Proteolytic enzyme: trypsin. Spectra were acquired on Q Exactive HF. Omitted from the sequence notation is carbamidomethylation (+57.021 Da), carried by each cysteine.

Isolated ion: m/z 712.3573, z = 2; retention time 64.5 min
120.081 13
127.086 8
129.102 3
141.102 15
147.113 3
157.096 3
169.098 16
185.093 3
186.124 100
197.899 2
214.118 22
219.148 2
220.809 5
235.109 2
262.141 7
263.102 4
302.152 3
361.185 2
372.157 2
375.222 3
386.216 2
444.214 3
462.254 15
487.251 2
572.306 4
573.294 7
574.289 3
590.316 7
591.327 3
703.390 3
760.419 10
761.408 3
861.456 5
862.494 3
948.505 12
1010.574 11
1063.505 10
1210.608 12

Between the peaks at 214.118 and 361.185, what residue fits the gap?
Here the gap is 147.067, a match for phenylalanine (F) with its residue mass of 147.068.

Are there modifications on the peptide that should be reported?
No, nothing to report.

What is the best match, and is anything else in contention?
NVFDSTGIQSLDK
Conf.: firm

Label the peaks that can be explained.
| m/z | ion |
|---|---|
| 147.113 | y(1) |
| 262.141 | y(2) |
| 375.222 | y(3) |
| 462.254 | y(4) |
| 590.316 | y(5) |
| 703.390 | y(6) |
| 760.419 | y(7) |
| 861.456 | y(8) |
| 948.505 | y(9) |
| 1063.505 | y(10) |
| 1210.608 | y(11) |
| 214.118 | b(2) |
| 361.185 | b(3) |
| 129.102 | y(1)-H2O |
| 572.306 | y(5)-H2O |
| 573.294 | y(5)-NH3 |
| 186.124 | a(2) |
| 235.109 | internal-FD-CO |
| 263.102 | internal-FD |
| 120.081 | imm(F) |

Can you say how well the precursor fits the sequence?
The error is +0.7 ppm, given a calculated m/z of 712.3568.

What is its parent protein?
Oxidoreductase, pyridine nucleotide-disulfide, class I (SPD_1415, A0A0H2ZMK9, Streptococcus pneumoniae), residues 143 to 155.

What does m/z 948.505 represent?
m/z 948.505 is assigned as y(9), that is, the last 9 residues (STGIQSLDK), charge 1+.

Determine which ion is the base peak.
m/z 186.124 corresponds to a(2), i.e. the first 2 residues (NV), charge 1+, minus CO.